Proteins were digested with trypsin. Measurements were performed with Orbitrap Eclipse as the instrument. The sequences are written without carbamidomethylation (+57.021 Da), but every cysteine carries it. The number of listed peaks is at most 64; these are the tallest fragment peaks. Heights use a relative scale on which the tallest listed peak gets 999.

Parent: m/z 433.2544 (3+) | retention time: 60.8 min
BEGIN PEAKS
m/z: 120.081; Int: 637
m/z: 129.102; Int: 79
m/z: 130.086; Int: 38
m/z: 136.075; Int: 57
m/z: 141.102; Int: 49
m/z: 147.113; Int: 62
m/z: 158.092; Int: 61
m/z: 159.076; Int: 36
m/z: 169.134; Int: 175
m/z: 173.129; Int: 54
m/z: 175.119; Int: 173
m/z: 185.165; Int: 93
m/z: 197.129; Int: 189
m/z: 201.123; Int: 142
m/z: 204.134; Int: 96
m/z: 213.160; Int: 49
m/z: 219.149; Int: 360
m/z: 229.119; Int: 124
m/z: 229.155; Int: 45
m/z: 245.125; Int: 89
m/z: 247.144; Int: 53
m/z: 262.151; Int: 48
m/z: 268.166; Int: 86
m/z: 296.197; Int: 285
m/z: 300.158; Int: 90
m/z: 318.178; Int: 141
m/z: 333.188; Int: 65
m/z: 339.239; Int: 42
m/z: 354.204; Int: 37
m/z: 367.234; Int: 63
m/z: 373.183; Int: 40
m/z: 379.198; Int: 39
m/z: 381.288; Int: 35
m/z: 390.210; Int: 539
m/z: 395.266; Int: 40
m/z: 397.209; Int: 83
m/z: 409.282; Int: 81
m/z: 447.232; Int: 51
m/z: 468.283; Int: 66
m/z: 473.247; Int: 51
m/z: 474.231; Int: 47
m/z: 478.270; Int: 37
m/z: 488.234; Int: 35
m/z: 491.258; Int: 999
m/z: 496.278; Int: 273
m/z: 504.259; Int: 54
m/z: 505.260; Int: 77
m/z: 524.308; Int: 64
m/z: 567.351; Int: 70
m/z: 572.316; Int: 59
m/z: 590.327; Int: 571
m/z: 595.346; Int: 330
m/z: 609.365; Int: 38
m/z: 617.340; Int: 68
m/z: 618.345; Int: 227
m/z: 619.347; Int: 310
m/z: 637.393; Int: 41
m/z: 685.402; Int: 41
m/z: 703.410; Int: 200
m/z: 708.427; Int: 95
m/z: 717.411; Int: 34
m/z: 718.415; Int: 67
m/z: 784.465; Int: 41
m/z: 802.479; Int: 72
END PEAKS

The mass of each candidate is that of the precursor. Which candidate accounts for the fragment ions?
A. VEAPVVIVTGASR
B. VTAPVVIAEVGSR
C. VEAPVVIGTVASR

Chosen: A (VEAPVVIVTGASR).

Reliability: confident, 99%
Matched peaks:
158.092,y1-NH3
159.076,int TG
169.134,int PV-CO
175.119,y1
185.165,int VI-CO
197.129,int PV
201.123,a2
213.160,int VI
229.119,b2
245.125,y2-NH3
262.151,y2
268.166,int APV
296.197,int PVV
300.158,b3
333.188,y3
367.234,int APVV
373.183,y4-NH3
379.198,b4-H2O
390.210,y4
397.209,b4
409.282,int PVVI
468.283,a5
473.247,y5-H2O
474.231,y5-NH3
478.270,b5-H2O
491.258,y5
496.278,b5
567.351,a6
572.316,y6-H2O
590.327,y6
595.346,b6
685.402,y7-H2O
703.410,y7
708.427,b7
784.465,y8-H2O
802.479,y8